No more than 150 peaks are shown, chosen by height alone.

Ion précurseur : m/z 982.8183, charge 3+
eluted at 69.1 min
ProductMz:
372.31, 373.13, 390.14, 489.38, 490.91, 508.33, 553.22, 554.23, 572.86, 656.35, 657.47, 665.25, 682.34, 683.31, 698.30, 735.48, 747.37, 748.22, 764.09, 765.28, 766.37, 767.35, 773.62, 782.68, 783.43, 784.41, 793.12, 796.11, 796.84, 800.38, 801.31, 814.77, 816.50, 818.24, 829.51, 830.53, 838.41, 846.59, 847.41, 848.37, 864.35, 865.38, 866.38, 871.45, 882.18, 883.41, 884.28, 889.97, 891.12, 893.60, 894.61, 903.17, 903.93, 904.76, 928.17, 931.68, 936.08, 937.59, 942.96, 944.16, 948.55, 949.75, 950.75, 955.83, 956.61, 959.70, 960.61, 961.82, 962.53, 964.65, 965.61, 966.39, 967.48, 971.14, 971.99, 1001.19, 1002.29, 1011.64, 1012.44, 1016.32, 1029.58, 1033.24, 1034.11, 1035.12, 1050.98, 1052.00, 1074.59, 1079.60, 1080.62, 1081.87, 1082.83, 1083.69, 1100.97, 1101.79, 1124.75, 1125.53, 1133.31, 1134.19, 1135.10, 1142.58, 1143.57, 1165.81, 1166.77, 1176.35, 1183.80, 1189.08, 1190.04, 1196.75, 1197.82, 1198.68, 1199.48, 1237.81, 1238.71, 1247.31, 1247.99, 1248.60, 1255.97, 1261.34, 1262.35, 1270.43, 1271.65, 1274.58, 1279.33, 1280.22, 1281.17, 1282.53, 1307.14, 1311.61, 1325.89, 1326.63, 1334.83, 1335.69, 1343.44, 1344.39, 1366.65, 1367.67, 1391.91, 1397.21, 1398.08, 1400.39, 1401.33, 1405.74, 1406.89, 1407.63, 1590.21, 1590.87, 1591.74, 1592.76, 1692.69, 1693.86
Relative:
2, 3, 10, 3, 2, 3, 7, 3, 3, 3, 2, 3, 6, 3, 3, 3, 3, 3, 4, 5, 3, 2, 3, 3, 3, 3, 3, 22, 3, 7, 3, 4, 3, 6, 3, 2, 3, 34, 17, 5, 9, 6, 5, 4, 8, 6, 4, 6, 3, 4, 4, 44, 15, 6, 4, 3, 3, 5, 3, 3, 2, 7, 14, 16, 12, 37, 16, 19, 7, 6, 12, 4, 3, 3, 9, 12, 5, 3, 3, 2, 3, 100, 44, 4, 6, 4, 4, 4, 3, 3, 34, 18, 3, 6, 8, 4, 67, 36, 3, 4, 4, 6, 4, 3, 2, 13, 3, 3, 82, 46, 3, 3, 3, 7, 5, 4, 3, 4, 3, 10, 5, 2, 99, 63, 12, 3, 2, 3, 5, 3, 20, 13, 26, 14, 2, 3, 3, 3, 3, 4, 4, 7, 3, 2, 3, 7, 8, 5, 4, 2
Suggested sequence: M(+15.99)NQYETVFILTPVLSDEQM(+15.99)KETVAK
Confidence: high, 99%
Molecular formula: C129H208N30O44S2 | Calculated mass: 2945.4402 Da | Explained intensity: 46% | Cleavages seen: 11 of 24 | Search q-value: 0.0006
Matched peaks: 1033.24 (y18^2), 1279.33 (y22^2), 1197.82 (y21^2), 1133.31 (y20^2), 903.17 (y16^2), 959.70 (y17^2), 1082.83 (y19^2), 846.59 (y15^2), 1343.44 (y23^2), 796.11 (y14^2), 950.75 (y8 or y17-18^2), 1189.08 (y21-17^2 or y21-18^2), 1270.43 (y22-18^2), 390.14 (b3), 864.35 (b7-18), 882.18 (b7), 1591.74 (y14+i), 553.22 (b4), 1590.87 (y14), 682.34 (b5), 1142.58 (b9), 1079.60 (y9), 1143.57 (b9+i), 1029.58 (b8), 683.31 (b5+i), 1080.62 (y9+i), 554.23 (b4+i)

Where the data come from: Proteins were cut into peptides with trypsin. Precursors were fragmented using CID; instrument: LTQ Orbitrap Velos. Expect fragment mass errors of up to 0.5 m/z.